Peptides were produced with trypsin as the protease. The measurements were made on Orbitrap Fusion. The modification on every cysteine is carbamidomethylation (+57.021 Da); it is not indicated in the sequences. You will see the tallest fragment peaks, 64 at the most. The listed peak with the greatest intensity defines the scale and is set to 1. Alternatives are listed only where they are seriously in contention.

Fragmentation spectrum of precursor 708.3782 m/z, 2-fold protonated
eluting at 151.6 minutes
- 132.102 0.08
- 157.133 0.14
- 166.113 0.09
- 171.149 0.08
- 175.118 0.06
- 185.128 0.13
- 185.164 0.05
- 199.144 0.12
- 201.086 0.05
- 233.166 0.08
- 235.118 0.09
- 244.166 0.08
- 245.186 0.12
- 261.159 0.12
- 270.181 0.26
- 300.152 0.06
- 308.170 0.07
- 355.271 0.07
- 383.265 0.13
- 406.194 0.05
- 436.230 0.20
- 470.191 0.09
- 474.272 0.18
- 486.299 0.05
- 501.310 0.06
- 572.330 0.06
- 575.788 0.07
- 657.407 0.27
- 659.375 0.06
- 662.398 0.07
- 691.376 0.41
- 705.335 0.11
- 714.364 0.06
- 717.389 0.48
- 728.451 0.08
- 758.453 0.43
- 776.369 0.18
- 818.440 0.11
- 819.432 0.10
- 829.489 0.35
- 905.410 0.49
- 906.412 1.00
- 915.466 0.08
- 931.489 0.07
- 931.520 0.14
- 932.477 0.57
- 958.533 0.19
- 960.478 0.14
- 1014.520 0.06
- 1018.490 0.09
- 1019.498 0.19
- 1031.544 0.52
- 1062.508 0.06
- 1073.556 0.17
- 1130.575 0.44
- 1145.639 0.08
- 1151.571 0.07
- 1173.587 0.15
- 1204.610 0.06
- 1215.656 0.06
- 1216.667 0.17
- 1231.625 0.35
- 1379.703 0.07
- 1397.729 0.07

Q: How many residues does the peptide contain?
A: 14 residues in total.

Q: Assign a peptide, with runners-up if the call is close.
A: ALTGDEATGVNIVR
Confidence: confident
Also possible: none

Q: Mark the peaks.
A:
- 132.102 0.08 ?
- 157.133 0.14 a2
- 166.113 0.09 ?
- 171.149 0.08 ?
- 175.118 0.06 y1
- 185.128 0.13 b2
- 185.164 0.05 ?
- 199.144 0.12 ?
- 201.086 0.05 ?
- 233.166 0.08 ?
- 235.118 0.09 ?
- 244.166 0.08 ?
- 245.186 0.12 ?
- 261.159 0.12 ?
- 270.181 0.26 ?
- 300.152 0.06 ?
- 308.170 0.07 ?
- 355.271 0.07 ?
- 383.265 0.13 ?
- 406.194 0.05 ?
- 436.230 0.20 ?
- 470.191 0.09 ?
- 474.272 0.18 ?
- 486.299 0.05 ?
- 501.310 0.06 y4
- 572.330 0.06 ?
- 575.788 0.07 ?
- 657.407 0.27 y6
- 659.375 0.06 ?
- 662.398 0.07 ?
- 691.376 0.41 ?
- 705.335 0.11 ?
- 714.364 0.06 ?
- 717.389 0.48 ?
- 728.451 0.08 ?
- 758.453 0.43 y7
- 776.369 0.18 ?
- 818.440 0.11 ?
- 819.432 0.10 ?
- 829.489 0.35 y8
- 905.410 0.49 ?
- 906.412 1.00 ?
- 915.466 0.08 ?
- 931.489 0.07 ?
- 931.520 0.14 ?
- 932.477 0.57 ?
- 958.533 0.19 y9
- 960.478 0.14 ?
- 1014.520 0.06 ?
- 1018.490 0.09 ?
- 1019.498 0.19 ?
- 1031.544 0.52 ?
- 1062.508 0.06 ?
- 1073.556 0.17 y10
- 1130.575 0.44 y11
- 1145.639 0.08 ?
- 1151.571 0.07 ?
- 1173.587 0.15 ?
- 1204.610 0.06 ?
- 1215.656 0.06 ?
- 1216.667 0.17 ?
- 1231.625 0.35 y12
- 1379.703 0.07 ?
- 1397.729 0.07 ?

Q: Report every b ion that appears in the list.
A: b2.

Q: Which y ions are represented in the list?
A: y1, y4, y6, y7, y8, y9, y10, y11 and y12.

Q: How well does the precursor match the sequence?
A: Theoretical m/z = 708.3781, thus error = +0.2 ppm.

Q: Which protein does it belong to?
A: Chaperonin GroEL (groL, A0A857A8R9), residues 430 to 443 (shared; other genes: 2).